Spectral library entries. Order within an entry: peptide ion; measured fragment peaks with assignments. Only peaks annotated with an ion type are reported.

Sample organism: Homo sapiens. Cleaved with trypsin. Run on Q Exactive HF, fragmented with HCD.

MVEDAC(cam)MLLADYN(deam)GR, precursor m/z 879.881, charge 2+
136.075 ... 23 "imm Y"
175.119 ... 28 "y1"
203.121 ... 97 "a2"
231.116 ... 46 "b2"
232.140 ... 100 "y2"
347.169 ... 29 "y3"
510.230 ... 74 "y4"
625.253 ... 30 "y5"
696.294 ... 60 "y6"
809.383 ... 63 "y7"
922.464 ... 44 "y8"
1053.505 ... 35 "y9"
1213.532 ... 35 "y10"
1284.585 ... 22 "y11"
1528.636 ... 23 "y13"
P(correct): 99%

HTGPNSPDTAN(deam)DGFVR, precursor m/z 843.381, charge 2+
175.119 ... 21 "y1"
211.119 ... 12 "a2"
213.086 ... 6 "int PD"
239.114 ... 93 "b2"
296.134 ... 9 "b3"
478.276 ... 67 "y4"
507.230 ... 8 "b5"
576.252 ... 13 "b6-18"
593.304 ... 65 "y5"
695.815 ... 8 "y13^2+"
708.329 ... 22 "y6"
724.324 ... 10 "y14^2+"
774.848 ... 9 "y15^2+"
806.340 ... 13 "b8"
834.374 ... 100 "precursor-18^2+"
880.416 ... 24 "y8"
978.426 ... 8 "b10"
1092.497 ... 46 "y10"
1179.530 ... 14 "y11"
1190.464 ... 6 "b12-18"
1208.476 ... 9 "b12"
1390.620 ... 17 "y13"
1447.646 ... 59 "y14"
1548.692 ... 14 "y15"
P(correct): 98%

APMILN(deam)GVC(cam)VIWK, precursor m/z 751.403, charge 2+
129.102 ... 82 "y1-18"
130.086 ... 42 "y1-17"
141.102 ... 63 "a2"
147.113 ... 66 "y1"
159.091 ... 100 "imm W"
169.097 ... 77 "b2"
282.127 ... 42 "b3-18"
300.137 ... 99 "b3"
333.193 ... 63 "y2"
342.184 ... 50 "int PMI"
385.226 ... 74 "a4"
413.220 ... 55 "b4"
446.275 ... 34 "y3"
570.292 ... 20 "int PMILN(deam)"
705.370 ... 25 "y5"
861.472 ... 54 "y7"
976.491 ... 88 "y8"
1056.513 ... 18 "b10"
1089.577 ... 96 "y9"
1202.659 ... 46 "y10"
P(correct): 98%